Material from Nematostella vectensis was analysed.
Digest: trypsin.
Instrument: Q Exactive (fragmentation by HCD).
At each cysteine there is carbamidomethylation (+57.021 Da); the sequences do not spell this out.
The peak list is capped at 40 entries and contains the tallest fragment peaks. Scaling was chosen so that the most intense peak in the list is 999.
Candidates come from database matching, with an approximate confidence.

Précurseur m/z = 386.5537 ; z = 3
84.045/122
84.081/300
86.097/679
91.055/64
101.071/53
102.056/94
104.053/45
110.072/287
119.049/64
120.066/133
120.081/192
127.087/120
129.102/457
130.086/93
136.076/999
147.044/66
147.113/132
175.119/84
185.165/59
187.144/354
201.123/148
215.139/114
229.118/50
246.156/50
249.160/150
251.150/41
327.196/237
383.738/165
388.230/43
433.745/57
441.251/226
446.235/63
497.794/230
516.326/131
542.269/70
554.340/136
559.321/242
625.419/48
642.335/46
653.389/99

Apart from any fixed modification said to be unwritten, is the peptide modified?
No reportable modification.

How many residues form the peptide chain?
It contains 9 residues.

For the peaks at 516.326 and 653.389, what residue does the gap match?
They sit 137.063 apart, and that matches histidine (H) (residue mass 137.059).

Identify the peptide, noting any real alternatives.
{"YLDLHNVRK": 0.99}

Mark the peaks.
{"immonium Y": 136.08, "immonium L/I": 86.10, "y1-H2O": 129.10, "immonium K-NH3": 84.08, "immonium H": 110.07, "y5++": 327.20, "y8++": 497.79, "y7++": 441.25, "y6++": 383.74, "a2": 249.16, "internal LD-CO": 201.12, "y1": 147.11, "y4": 516.33, "y5": 653.39, "y1-NH3": 130.09, "internal LD": 229.12, "internal LH": 251.15}

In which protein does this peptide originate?
Aspartate--tRNA ligase, cytoplasmic (NEMVEDRAFT_v1g205625, A7S265), residues 485 to 493.

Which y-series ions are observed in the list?
y1, y4, y5, y6, y7 and y8.

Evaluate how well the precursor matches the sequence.
The computed m/z is 386.5524; the error is therefore +3.4 ppm.

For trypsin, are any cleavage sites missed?
1, after R8.